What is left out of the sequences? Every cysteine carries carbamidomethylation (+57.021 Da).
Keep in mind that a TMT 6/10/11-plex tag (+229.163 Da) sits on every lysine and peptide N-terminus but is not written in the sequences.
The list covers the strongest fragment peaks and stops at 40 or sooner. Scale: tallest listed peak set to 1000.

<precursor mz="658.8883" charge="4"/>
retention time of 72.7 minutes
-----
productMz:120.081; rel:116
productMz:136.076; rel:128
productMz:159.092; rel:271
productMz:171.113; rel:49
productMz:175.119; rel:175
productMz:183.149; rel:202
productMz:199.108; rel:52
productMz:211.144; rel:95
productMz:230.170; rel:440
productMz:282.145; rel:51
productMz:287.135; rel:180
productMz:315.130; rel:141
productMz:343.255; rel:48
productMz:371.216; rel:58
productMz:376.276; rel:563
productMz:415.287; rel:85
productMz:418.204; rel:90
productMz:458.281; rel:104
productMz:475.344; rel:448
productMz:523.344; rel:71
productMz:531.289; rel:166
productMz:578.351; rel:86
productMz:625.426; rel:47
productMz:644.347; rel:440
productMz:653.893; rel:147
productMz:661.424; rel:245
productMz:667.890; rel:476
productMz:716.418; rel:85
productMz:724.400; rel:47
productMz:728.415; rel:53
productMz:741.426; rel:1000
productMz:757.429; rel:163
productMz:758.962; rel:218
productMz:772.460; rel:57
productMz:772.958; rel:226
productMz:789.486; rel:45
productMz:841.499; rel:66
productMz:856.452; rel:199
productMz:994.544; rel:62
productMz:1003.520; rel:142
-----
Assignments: 136.076 immonium Y | 159.092 immonium W | 171.113 PT-28 internal | 183.149 PI-28 internal | 199.108 PT internal | 211.144 PI internal | 230.170 tag ion | 343.255 b1 | 376.276 y1 | 415.287 GK internal | 458.281 b2 | 475.344 y2 | 578.351 YGK internal | 625.426 GKPI internal | 644.347 b4 | 661.424 y3 | 667.890 b8^2+ | 716.418 b9^2+ | 757.429 b5 | 772.460 y4-17 | 772.958 b10^2+ | 789.486 y4
Shortlist:
#1 IDADIYGKPIPTTQWVK, 0.99
Calculated monoisotopic mass: 2631.5245 Da
Precursor error: -0.1 ppm
Share of listed intensity explained: 59%
Cleavages seen: 11 of 16
Protein match: Titin (Ttn, A2ASS6)
Position in protein: 24352-24368
Protein's organism: Mus musculus

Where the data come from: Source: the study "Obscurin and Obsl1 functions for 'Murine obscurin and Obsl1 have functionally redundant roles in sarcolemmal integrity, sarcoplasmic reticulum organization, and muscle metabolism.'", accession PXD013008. The biological material was derived from Mus musculus. Protease: trypsin. MS instrument: LTQ Orbitrap Elite | fragmentation: HCD.